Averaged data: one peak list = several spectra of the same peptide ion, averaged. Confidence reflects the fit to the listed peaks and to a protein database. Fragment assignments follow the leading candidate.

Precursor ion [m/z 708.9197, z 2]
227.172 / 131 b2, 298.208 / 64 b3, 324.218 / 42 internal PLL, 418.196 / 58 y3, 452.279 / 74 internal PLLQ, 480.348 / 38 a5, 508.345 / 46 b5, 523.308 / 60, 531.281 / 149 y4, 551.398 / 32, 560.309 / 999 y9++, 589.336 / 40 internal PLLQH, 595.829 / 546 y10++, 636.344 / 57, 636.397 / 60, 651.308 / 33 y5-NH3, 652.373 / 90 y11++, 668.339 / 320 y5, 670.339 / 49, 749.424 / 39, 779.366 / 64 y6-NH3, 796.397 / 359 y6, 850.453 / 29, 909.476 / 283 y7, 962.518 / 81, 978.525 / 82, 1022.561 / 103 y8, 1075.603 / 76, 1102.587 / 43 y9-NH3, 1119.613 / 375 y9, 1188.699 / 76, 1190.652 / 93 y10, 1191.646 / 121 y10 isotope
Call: LLAPLLQHLQDR (prob. 99%)
Molecular formula: C64H109N19O17
Calculated mass: 1415.8249 Da
Share of listed intensity explained: 86%

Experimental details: Organism: Zea mays. MS2 fragmentation method: CID.